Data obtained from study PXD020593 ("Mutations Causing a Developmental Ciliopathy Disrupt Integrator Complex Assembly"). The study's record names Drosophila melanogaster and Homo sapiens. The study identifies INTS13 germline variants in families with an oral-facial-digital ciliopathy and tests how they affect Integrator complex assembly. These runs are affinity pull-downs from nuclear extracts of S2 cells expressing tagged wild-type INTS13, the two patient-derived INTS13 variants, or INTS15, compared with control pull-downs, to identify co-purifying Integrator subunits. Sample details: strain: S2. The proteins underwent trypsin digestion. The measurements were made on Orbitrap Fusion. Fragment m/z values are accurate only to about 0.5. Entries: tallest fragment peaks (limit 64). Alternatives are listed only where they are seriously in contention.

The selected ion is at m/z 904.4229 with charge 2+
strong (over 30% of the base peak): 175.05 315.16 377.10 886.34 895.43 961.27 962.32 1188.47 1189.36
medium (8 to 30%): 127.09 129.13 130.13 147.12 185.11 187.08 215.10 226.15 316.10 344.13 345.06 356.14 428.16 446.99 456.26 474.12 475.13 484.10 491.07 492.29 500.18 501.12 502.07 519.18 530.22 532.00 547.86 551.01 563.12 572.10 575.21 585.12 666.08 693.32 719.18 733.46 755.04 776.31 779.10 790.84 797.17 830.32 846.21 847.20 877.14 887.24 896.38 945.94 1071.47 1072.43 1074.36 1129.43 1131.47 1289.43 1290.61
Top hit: GPSNYTGGLGGAGGVADAMR
Est. probability: 0.99
Modified residues: none
Formula: C74H118N24O27S
Calculated mass: 1806.8319 Da
Precursor error: -0.4 ppm
Cleavages seen: 11 of 19
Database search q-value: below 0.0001
From protein: Sex determination protein fruitless (fru, Q8IN81)
Position in protein: 241-260
Species: Drosophila melanogaster
Measured neutral mass: 1806.831 Da
Order not shown by the fragments: G1-N4, L9-A12, G14-V15, A18-M19
Peaks accounted for: 127.09 a2, 175.05 y1, 356.14 b4, 377.10 y3, 474.12 y4-H2O, 475.13 y4-NH3, 491.07 a5, 492.29 y4, 501.12 b5-H2O, 519.18 b5, 563.12 y5, 719.18 y7, 776.31 y8, 830.32 b9-NH3 or y9-NH3, 847.20 y9 or b9, 895.43 p-H2O^2, 961.27 y11 or b11, 1071.47 b13-H2O, 1074.36 y12, 1129.43 b14-NH3, 1131.47 y13, 1188.47 y14, 1189.36 y14+i, 1289.43 y15, 1290.61 y15+i